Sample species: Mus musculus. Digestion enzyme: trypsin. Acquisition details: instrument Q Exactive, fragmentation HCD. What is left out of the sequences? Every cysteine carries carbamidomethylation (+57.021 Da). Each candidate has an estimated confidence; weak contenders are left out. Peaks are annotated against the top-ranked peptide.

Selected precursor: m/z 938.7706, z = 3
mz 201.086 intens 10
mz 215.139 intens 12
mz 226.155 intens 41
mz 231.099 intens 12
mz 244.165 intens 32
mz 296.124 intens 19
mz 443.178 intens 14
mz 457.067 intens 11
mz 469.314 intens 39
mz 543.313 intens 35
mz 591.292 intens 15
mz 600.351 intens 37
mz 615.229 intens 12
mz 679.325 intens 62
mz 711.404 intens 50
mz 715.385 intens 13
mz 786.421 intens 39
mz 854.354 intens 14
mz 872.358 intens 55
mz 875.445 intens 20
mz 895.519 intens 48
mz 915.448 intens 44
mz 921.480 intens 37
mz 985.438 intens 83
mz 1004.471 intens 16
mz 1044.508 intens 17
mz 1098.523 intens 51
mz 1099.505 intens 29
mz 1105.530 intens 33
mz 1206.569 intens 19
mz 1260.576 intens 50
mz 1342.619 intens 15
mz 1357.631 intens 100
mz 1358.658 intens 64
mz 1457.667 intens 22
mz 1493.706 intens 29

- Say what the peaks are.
  y2 244.165, y4 469.314, y5 600.351, y6 715.385, y7 786.421, y8 915.448, y9 1044.508, y11 1260.576, y12 1357.631, y12 2+ 679.325, b6 615.229, b8 872.358, b9 985.438, b10 1098.523, b13 1457.667, y2-H2O 226.155, y21-H2O 2+ 1206.569, b8-H2O 854.354, b11-H2O 2+ 591.292, int(EA) 201.086, int(IT) 215.139, int(ET) 231.099, int(EEPS) 443.178

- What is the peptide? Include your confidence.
  (-17.03)-QADSETKEIITEEPSEEEADMPKPK
Confidence in the match: 99%

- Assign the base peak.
  The m/z 1357.631 peak is y12, meaning the last 12 residues (PSEEEADMPKPK), charge 1+.

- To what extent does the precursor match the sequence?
  The mass error is +3.5 ppm, as the calculated m/z is 938.7673.